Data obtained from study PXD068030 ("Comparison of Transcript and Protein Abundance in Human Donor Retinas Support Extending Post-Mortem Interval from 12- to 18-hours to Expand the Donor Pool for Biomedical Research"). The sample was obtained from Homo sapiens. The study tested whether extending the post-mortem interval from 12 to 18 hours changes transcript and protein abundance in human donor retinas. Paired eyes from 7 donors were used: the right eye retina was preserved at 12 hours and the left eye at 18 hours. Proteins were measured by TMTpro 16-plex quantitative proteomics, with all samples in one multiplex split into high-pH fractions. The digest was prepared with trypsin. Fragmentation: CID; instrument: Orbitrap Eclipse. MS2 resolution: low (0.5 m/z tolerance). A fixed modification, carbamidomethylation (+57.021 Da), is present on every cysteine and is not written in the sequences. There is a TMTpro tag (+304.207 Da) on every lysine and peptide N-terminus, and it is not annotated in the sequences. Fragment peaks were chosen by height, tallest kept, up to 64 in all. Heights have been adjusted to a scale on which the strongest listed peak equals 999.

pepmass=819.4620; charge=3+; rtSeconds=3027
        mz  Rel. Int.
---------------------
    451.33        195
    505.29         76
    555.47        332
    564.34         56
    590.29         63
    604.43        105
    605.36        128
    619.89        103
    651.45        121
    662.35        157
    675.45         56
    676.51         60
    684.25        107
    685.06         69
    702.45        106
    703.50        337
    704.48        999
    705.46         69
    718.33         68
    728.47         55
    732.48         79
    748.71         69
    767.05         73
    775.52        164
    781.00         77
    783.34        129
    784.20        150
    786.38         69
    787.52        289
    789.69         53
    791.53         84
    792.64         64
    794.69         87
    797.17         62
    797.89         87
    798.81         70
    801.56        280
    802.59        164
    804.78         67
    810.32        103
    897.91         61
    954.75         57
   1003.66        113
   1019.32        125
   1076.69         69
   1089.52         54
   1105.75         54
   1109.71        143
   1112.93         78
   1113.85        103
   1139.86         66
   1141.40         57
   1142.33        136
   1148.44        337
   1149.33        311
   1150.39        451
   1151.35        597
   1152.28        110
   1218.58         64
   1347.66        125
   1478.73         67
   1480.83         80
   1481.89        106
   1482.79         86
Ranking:
* DLEINAEEEPEKK, 0.99
PTMs: only the fixed ones | Chemical formula: C89[13C]21H181N19[15N]6O36 | Calculated monoisotopic mass: 2455.3628 Da | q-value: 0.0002 | Organism: Homo sapiens | Observed mass: 2455.364 Da | Residues whose order the peaks leave open: L2-E3, N5-E7, P10-E11
Fragment annotation: y4^2+ (555.47) | b11^2+ (787.52) | y1 (451.33) | b4 (775.52) | b3 (662.35) | y4 (1109.71) | y12^2+ (1019.32) | b9 (1347.66) | b12^2+ (1003.66) | y6^2+ (684.25) | y5^2+ (619.89) | a2 (505.29) | b8 (1218.58) | y10^2+ (897.91) | y6-18^2+ (675.45) | b7 (1089.52)